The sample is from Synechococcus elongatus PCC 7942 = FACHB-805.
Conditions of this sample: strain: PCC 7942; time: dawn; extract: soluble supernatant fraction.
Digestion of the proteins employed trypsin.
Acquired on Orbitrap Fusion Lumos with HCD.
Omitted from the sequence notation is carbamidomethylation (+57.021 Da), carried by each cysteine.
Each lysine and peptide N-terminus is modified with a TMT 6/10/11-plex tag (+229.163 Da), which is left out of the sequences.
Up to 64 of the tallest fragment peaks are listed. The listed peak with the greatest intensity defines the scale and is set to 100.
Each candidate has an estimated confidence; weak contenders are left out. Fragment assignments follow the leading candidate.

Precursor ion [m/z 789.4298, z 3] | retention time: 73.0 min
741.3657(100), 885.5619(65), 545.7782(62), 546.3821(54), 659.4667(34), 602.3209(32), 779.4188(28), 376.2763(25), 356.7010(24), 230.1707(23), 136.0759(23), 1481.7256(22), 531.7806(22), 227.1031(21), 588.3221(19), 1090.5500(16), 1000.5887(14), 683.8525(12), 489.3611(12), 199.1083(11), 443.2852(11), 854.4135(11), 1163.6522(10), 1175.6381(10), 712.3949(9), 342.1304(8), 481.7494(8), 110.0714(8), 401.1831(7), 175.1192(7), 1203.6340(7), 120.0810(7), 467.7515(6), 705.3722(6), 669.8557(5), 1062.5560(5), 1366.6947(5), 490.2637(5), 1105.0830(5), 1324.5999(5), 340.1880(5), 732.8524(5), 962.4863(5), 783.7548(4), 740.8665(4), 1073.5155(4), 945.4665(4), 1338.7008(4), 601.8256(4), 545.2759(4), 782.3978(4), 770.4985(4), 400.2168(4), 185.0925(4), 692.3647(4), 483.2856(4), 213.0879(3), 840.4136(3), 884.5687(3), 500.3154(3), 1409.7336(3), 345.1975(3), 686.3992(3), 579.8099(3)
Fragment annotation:
immonium Y 136.08
internal PD-CO 185.09
internal PE-CO 199.11
internal PD 213.09
internal PE 227.10
tag ion 230.17
internal PEL 340.19
internal DPE 342.13
b4^2+ 356.70
y1 376.28
b5^2+ 400.22
y6^2+ 443.29
b6^2+ 481.75
b2-NH3 483.29
y2 489.36
b2 500.32
b7^2+ 545.78
y3 546.38
b8^2+ 602.32
y4 659.47
b9^2+ 683.85
b4 712.39
b10-NH3^2+ 732.85
b10^2+ 741.37
y5-H2O 770.50
b5-NH3 782.40
p-NH3^3+ 783.75
b12^2+ 854.41
y6 885.56
b6-NH3 945.47
b6 962.49
y7 1000.59
a7 1062.56
b7-NH3 1073.52
b7 1090.55
y8 1163.65
a8 1175.64
b8 1203.63
a9 1338.70
b9 1366.69
b10 1481.73
Hits:
  NRPDSYQIYDPELGLK (0.99)
Modifications: only the fixed ones
Molecular formula: C101[13C]8H170N24[15N]2O32
Monoisotopic mass: 2365.2684 Da
Share of listed intensity explained: 81%
Bond coverage: 12 of 15
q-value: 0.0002
Stretches of unproven order: N1-R2, P3-D4, P11-E12